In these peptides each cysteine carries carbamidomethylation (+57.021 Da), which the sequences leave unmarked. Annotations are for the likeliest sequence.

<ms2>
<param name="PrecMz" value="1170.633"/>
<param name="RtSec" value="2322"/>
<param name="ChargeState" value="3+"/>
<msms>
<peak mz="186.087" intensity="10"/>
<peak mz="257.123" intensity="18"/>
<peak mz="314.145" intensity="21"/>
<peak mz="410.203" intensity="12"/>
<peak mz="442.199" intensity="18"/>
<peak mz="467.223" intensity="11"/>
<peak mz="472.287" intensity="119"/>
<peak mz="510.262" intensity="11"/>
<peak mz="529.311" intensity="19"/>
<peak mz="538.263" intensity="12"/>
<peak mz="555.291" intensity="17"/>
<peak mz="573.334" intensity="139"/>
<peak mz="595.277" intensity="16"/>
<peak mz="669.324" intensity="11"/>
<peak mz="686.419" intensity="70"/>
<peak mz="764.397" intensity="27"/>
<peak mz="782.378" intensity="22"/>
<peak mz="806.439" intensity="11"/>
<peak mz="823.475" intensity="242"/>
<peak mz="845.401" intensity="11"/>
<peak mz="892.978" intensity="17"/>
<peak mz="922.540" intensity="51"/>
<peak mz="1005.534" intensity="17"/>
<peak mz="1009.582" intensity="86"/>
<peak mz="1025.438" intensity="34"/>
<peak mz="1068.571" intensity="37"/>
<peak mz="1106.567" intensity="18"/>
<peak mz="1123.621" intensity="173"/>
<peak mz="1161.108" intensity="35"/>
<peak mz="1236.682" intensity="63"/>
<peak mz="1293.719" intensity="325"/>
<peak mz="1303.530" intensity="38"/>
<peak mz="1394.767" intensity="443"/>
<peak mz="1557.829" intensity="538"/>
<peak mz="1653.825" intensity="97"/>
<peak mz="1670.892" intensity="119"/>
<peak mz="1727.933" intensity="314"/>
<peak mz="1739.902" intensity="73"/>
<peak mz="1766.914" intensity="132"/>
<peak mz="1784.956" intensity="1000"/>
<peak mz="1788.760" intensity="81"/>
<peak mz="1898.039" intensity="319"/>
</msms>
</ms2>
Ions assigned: 472.287 (y(4)), 573.334 (y(5)), 686.419 (y(6)), 823.475 (y(7)), 922.540 (y(8)), 1009.582 (y(9)), 1123.621 (y(10)), 1236.682 (y(11)), 1293.719 (y(12)), 1394.767 (y(13)), 1557.829 (y(14)), 1670.892 (y(15)), 1727.933 (y(16)), 1784.956 (y(17)), 892.978 (y(17)++), 1898.039 (y(18)), 806.439 (y(7)-NH3), 1068.571 (y(20)-H2O++), 1161.108 (y(22)-H2O++), 186.087 (GQ internal), 257.123 (QQ internal), 314.145 (GQQ internal), 442.199 (GQQQ internal)
What it could be:
  EEVVM(ox)AINLRGQQQLGGLYTGINSVHITPLSR: very likely
Modified residues: oxidation on M5 | Chemical formula: C152H253N45O48S | Calculated mass: 3508.8460 Da | Matched intensity: 86% | Backbone bonds with an ion: 15 of 31 | Protein: 2-isopropylmalate synthase (PPAR00522_LOCUS18002, A0A7S0VD69) | Location: 304-335 | Observed mass: 3508.877 Da | Termini: one end was not made by the enzyme | Order not fixed by the main ion series: E1-Q14, P29-R32

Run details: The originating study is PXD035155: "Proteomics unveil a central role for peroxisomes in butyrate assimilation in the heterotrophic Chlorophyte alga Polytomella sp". The sample is from Polytomella sp. SAG 198.80. The sample: strain: SAG 198.80; material: cells; medium: HBP medium with butyrate (1 gC/L); time: exponential growth phase. Proteolytic enzyme: trypsin. What were the spectra measured on? Q Exactive HF.